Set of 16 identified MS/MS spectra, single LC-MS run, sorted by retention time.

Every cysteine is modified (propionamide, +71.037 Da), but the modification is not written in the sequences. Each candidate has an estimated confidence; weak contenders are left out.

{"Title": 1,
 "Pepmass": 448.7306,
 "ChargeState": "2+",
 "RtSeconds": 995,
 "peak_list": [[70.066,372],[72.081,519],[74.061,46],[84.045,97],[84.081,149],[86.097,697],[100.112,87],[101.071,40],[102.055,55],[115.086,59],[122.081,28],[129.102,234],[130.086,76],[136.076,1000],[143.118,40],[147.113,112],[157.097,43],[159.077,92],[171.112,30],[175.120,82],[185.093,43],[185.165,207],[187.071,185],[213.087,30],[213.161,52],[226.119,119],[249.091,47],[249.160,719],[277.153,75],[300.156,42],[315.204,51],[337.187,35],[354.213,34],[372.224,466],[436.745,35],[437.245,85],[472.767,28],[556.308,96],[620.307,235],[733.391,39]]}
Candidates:
- YITM(+15.99)PQK - 98%
Mods: oxidation on M4
Fragment annotation:
mz,ion
136.076,Imm-Y
249.160,a2+
86.097,Imm-L/I
372.224,y3+
70.066,Imm-P
620.307,y5+
129.102,y1-H2O+
84.081,Imm-K-NH3
226.119,internal PQ
147.113,y1+
84.045,Imm-Q-NH3
556.308,y5-CH4SO+
130.086,y1-NH3+
277.153,b2+
249.091,internal TM(+15.99)
74.061,Imm-T
101.071,Imm-Q
733.391,y6+
354.213,y3-H2O+

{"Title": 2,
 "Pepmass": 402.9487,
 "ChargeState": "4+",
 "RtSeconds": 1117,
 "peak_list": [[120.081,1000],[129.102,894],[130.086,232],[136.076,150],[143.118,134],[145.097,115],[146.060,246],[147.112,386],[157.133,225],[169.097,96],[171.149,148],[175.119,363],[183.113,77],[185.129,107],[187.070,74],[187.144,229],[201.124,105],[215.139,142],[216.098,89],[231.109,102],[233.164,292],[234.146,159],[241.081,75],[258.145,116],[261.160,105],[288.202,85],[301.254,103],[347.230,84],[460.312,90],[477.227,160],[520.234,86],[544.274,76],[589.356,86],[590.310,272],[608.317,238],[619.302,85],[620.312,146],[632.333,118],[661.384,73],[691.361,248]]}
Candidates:
- FLNEEADEKKEEK - 90%
Mods: none
Protein: Cysteine-rich PDZ-binding protein (PANT1444_LOCUS1222, A0A7S0E0Z3)
Position in protein: 188-200
Fragment annotation:
mz,ion
120.081,Imm-F
129.102,y1-H2O+
147.112,y1+
233.164,a2+
130.086,y1-NH3+
258.145,y2-H2O+
261.160,b2+
544.274,y9-H2O++
661.384,y5+

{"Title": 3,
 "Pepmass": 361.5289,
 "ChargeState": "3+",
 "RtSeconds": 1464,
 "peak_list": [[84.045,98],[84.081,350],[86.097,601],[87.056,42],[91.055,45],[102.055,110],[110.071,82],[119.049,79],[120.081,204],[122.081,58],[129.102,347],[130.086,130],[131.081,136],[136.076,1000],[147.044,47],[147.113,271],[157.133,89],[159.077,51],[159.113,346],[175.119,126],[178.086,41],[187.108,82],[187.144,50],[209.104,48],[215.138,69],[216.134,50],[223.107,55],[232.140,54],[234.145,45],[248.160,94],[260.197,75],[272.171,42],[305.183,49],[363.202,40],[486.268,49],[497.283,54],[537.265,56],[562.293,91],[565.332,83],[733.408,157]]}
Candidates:
- YSVSKEELK - 90%
Mods: none
Protein: Histidinol dehydrogenase (PANT1444_LOCUS15203, A0A7S0F0K3)
Position in protein: 82-90
Fragment annotation:
mz,ion
136.076,Imm-Y
86.097,Imm-L/I
84.081,Imm-K-NH3
129.102,y1-H2O+
159.113,internal SV-CO
147.113,y1+
733.408,y6+
130.086,y1-NH3+
102.055,Imm-E
84.045,Imm-E-H2O
187.108,internal SV
260.197,y2+
223.107,a2+
216.134,internal SK

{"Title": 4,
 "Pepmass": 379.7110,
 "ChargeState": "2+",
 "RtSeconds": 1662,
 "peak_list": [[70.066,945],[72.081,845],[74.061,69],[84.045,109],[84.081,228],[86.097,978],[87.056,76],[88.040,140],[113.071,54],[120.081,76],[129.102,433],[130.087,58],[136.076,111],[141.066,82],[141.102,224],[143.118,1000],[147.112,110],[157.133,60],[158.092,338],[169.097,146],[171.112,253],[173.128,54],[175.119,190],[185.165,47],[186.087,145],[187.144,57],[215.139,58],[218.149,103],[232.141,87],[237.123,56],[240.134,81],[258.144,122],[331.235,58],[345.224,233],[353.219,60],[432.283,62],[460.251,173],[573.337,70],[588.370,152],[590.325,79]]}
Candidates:
- NAIDLGR - 99%
Mods: none
Protein: CbbX AAA lid domain-containing protein (PANT1444_LOCUS16955, A0A7S0F562)
Position in protein: 88-94
Fragment annotation:
mz,ion
86.097,Imm-L/I
158.092,a2+
345.224,y3+
175.119,y1+
460.251,y4+
186.087,b2+
88.040,Imm-D
232.141,y2+
87.056,a1+
573.337,y5+

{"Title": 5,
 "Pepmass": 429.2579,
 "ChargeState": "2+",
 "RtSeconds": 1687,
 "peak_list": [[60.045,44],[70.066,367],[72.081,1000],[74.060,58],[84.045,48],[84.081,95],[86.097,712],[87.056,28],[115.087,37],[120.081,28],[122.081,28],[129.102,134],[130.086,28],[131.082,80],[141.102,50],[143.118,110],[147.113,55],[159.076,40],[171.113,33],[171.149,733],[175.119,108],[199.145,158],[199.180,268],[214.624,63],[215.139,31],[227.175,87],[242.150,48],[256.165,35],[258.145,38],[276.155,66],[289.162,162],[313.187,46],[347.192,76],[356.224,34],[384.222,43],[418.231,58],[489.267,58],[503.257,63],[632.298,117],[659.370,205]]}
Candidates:
- VVGLAAAEK - 99%
Mods: none
Protein: 1-deoxy-D-xylulose 5-phosphate reductoisomerase, apicoplastic (PANT1444_LOCUS19173, A0A7S0I114)
Position in protein: 254-262
Fragment annotation:
mz,ion
72.081,Imm-V
171.149,a2+
86.097,Imm-L/I
659.370,y7+
199.145,b2+
129.102,y1-H2O+
143.118,internal GL-CO
84.081,Imm-K-NH3
347.192,y3+
276.155,y2+
418.231,y4+
489.267,y5+
147.113,y1+
84.045,Imm-E-H2O
242.150,internal GLA
313.187,internal GLAA
258.145,y2-H2O+
256.165,b3+
171.113,internal GL
130.086,y1-NH3+

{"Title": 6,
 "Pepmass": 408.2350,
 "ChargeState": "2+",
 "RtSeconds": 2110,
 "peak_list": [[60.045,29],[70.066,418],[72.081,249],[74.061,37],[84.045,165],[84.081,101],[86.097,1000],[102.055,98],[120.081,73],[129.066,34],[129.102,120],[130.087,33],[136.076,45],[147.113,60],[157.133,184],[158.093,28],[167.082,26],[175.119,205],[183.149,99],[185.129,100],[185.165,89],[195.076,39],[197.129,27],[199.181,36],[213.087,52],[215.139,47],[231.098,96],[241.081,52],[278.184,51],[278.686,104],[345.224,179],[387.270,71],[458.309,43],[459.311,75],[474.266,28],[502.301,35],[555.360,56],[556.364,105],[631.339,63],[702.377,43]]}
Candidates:
- LAEDLVR - 95%
Mods: none
Fragment annotation:
mz,ion
86.097,Imm-L/I
72.081,Imm-V
175.119,y1+
157.133,a2+
84.045,Imm-E-H2O
185.129,b2+
102.055,Imm-E
387.270,y3+
631.339,y5+
702.377,y6+
502.301,y4+
158.093,y1-NH3+

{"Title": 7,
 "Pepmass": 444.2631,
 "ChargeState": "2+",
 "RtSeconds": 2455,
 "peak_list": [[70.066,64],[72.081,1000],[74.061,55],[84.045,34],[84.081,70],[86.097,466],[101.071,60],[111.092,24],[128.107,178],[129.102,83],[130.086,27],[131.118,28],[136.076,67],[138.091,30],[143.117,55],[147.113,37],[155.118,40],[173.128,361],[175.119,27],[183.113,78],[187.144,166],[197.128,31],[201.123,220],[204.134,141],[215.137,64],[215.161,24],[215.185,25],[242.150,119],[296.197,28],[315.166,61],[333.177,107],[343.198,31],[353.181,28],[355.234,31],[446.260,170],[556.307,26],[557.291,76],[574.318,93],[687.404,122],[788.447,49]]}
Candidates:
- VTLQLEGK - 99%
Mods: none
Fragment annotation:
mz,ion
72.081,Imm-V
86.097,Imm-L/I
173.128,a2+
201.123,b2+
446.260,y4+
187.144,internal TL-CO
204.134,y2+
687.404,y6+
242.150,internal LQ
333.177,y3+
574.318,y5+
129.102,y1-H2O+
183.113,b2-H2O+
557.291,y5-NH3+
84.081,Imm-K-NH3
215.137,internal TL
315.166,y3-H2O+
101.071,Imm-Q
74.061,Imm-T
788.447,y7+
147.113,y1+
84.045,Imm-E-H2O
355.234,internal LQL
343.198,internal TLQ
197.128,internal TL-H2O
296.197,b3-H2O+
130.086,y1-NH3+
556.307,y5-H2O+

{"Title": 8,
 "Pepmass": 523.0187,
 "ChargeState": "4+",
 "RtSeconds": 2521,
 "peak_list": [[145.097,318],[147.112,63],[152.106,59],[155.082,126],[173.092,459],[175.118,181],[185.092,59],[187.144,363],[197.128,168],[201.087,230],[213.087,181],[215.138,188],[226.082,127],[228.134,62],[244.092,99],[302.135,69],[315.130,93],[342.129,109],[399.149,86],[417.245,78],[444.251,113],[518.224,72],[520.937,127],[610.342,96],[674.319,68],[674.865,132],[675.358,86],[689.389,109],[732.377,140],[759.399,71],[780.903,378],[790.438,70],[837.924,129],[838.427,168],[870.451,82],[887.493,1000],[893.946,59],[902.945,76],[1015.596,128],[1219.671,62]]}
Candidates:
- ITAENPDEGFKPTSGKIER - 99%
Mods: none
Fragment annotation:
mz,ion
887.493,y8+
173.092,internal TA
780.903,y14++
187.144,a2+
145.097,internal TA-CO
201.087,internal AE
215.138,b2+
175.118,y1+
213.087,internal PD
197.128,b2-H2O+
838.427,y15++ isotope
732.377,y13++
674.865,y12++
837.924,y15++
1015.596,y9+
520.937,y14+++
226.082,internal EN-H2O
155.082,internal TA-H2O
444.251,y8++
342.129,internal PDE
689.389,y6+
244.092,internal EN
610.342,y11++
315.130,internal AEN
399.149,internal PDEG
417.245,y3+
790.438,y7+
302.135,internal TAE
1219.671,y11+
185.092,internal PD-CO

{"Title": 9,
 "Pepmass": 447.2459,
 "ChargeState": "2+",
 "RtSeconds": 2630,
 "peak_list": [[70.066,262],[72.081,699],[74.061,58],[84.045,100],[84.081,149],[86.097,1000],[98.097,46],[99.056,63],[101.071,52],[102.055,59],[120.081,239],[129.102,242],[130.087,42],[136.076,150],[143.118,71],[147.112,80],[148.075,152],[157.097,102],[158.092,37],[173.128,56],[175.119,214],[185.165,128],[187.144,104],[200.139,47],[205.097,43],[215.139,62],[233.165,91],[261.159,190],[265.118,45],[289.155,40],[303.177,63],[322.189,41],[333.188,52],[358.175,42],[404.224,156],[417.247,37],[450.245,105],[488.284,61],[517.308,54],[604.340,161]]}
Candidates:
- VGSSIFGAR - 99%
Mods: none
Protein: Alanine racemase N-terminal domain-containing protein (PANT1444_LOCUS20419, A0A7S0I4C8)
Position in protein: 257-265
Fragment annotation:
mz,ion
86.097,Imm-L/I
72.081,Imm-V
129.102,a2+
120.081,Imm-F
175.119,y1+
261.159,internal IF
450.245,y4+
157.097,b2+
233.165,internal IF-CO
303.177,y3+
205.097,internal FG
158.092,y1-NH3+

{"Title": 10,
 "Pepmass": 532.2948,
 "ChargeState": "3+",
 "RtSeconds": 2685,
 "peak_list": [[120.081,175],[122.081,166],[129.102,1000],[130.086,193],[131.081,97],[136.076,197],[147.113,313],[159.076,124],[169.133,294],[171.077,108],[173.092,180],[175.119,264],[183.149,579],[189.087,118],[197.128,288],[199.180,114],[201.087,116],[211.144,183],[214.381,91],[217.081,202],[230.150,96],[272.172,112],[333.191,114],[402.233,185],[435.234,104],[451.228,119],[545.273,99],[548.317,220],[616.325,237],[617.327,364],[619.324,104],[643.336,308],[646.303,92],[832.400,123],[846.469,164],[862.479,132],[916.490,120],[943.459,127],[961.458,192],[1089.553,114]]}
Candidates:
- VPIPVKESVDEPSAK - 99%
Mods: none
Protein: Helicase C-terminal domain-containing protein (PANT1444_LOCUS15774, A0A7S0F2S2)
Position in protein: 291-305
Fragment annotation:
mz,ion
129.102,y1-H2O+
147.113,y1+
643.336,y12++
169.133,a2+
197.128,b2+
130.086,y1-NH3+
961.458,y9+
402.233,y4+
832.400,y8+
1089.553,y10+
545.273,y10++
646.303,y6+

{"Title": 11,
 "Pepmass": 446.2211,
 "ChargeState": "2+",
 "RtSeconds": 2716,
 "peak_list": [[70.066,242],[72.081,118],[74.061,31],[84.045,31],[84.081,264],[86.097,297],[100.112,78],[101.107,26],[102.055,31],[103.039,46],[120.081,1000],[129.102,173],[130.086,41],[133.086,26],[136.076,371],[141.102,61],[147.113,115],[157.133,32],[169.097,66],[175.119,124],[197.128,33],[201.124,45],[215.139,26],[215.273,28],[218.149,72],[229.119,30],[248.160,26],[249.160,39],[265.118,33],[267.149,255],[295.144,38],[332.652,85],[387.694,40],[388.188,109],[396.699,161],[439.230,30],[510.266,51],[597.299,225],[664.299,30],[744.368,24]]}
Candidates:
- FFSATYR - 99%
Mods: none
Protein: Arsenite methyltransferase (PANT1444_LOCUS4849, A0A7S0HEK3)
Position in protein: 263-269
Fragment annotation:
mz,ion
120.081,Imm-F
136.076,Imm-Y
267.149,a2+
597.299,y5+
175.119,y1+
510.266,y4+
295.144,b2+
265.118,internal TY
74.061,Imm-T
439.230,y3+
744.368,y6+

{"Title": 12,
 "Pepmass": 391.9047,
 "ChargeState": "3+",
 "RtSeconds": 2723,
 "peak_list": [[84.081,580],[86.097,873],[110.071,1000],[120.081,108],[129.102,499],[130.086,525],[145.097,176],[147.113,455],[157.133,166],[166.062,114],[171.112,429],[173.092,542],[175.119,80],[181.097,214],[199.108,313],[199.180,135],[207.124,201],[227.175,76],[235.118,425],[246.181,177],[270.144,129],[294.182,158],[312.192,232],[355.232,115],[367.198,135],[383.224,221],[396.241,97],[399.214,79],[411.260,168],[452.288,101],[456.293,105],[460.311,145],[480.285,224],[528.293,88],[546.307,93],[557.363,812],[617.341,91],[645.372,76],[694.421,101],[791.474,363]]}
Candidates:
- TLPAPHVPTIK - 95%
Mods: none
Protein: cGMP-dependent protein kinase (PANT1444_LOCUS20187, A0A7S0NF65)
Position in protein: 320-330
Fragment annotation:
mz,ion
110.071,Imm-H
86.097,Imm-L/I
557.363,y5+
84.081,Imm-K-NH3
130.086,y1-NH3+
129.102,y1-H2O+
147.113,y1+
171.112,internal PT-CO
235.118,internal PH
791.474,y7+
199.108,internal PT
312.192,b3+
480.285,b5+
383.224,b4+
181.097,internal PT-H2O
207.124,internal PH-CO
411.260,internal VPTI
294.182,b3-H2O+
355.232,a4+
694.421,y6+
452.288,a5+
396.241,y7++
617.341,b6+
645.372,internal PHVPTI

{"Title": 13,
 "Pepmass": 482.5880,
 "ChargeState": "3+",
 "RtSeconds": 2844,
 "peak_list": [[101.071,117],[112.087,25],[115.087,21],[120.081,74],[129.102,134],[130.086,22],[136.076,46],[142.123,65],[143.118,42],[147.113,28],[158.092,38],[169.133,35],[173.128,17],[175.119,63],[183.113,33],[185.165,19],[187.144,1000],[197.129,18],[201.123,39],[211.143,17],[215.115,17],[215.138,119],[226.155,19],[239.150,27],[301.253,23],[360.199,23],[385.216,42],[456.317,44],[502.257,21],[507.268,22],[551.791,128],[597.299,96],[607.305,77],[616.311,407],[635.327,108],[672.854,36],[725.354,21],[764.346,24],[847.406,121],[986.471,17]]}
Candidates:
- TIEVRPDQFQGR - 99%
Mods: none
Protein: RRM domain-containing protein (PANT1444_LOCUS2942, A0A7S0E283)
Position in protein: 229-240
Fragment annotation:
mz,ion
187.144,a2+
616.311,y10++
551.791,y9++
847.406,y7+
215.138,b2+
101.071,Imm-Q
635.327,y5+
607.305,y10-H2O++
120.081,Imm-F
175.119,y1+
385.216,internal EVR
158.092,y1-NH3+
672.854,y11++
112.087,Imm-R-NH3
360.199,y3+
507.268,y4+
502.257,y8++
197.129,b2-H2O+
986.471,y8-NH3+
215.115,y2-NH3+

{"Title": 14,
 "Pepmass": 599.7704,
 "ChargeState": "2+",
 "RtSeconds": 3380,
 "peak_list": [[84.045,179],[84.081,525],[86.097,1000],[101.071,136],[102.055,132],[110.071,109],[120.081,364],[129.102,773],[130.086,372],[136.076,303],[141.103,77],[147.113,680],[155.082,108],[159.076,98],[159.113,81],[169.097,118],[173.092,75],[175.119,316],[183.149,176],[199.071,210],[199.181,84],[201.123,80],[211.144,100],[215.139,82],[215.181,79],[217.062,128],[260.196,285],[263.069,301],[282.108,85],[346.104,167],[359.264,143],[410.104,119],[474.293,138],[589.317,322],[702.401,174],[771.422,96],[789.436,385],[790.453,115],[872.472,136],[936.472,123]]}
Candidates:
- M(+15.99)DM(+15.99)SLDDVIK - 99%
Mods: oxidation on M1 and oxidation on M3
Fragment annotation:
mz,ion
86.097,Imm-L/I
129.102,y1-H2O+
147.113,y1+
84.081,Imm-K-NH3
789.436,y7+
130.086,y1-NH3+
589.317,y5+
263.069,b2+
260.196,y2+
199.071,b2-CH4SO+
702.401,y6+
346.104,b3-CH4SO+
359.264,y3+
474.293,y4+
872.472,y8-CH4SO+
936.472,y8+
410.104,b3+
771.422,y7-H2O+
201.123,internal SL

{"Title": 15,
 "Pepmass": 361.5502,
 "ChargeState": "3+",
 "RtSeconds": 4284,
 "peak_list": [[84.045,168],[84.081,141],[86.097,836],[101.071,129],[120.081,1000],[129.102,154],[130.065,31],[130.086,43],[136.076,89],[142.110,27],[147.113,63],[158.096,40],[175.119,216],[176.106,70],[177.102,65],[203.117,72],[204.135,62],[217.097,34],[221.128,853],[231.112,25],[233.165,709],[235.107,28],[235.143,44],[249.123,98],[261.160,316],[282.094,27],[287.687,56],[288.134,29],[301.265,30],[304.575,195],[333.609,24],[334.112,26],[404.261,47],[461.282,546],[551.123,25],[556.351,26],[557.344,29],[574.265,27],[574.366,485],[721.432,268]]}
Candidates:
- TFLFIGTKR - 99%
Mods: none
Fragment annotation:
mz,ion
120.081,Imm-F
221.128,a2+
86.097,Imm-L/I
233.165,internal FL-CO
461.282,y4+
574.366,y5+
261.160,internal FL
721.432,y6+
175.119,y1+
84.081,Imm-K-NH3
249.123,b2+
287.687,y5++
404.261,y3+
557.344,y5-NH3+
556.351,y5-H2O+
231.112,b2-H2O+

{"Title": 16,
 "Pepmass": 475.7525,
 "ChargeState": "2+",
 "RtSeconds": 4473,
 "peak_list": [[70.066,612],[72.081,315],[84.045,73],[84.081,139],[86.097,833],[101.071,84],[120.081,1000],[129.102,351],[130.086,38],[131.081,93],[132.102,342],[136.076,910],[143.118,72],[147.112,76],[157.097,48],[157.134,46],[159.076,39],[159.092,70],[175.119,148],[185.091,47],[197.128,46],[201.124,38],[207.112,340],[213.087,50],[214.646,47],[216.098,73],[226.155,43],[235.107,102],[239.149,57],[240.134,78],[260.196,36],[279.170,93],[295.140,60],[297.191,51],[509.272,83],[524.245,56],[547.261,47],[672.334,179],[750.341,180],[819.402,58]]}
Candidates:
- KPAPDYFL - 99%
Mods: none
Fragment annotation:
mz,ion
120.081,Imm-F
136.076,Imm-Y
86.097,Imm-L/I
70.066,Imm-P
132.102,y1+
672.334,b6+
84.081,Imm-K-NH3
279.170,y2+
509.272,b5+
819.402,b7+
297.191,b3+
213.087,internal PD
185.091,internal PD-CO
226.155,b2+

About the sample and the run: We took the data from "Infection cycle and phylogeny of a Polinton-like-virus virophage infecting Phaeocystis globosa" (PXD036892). Conditions of this sample: method: Q Exactive HF. Digest: trypsin. Which fragmentation method? HCD.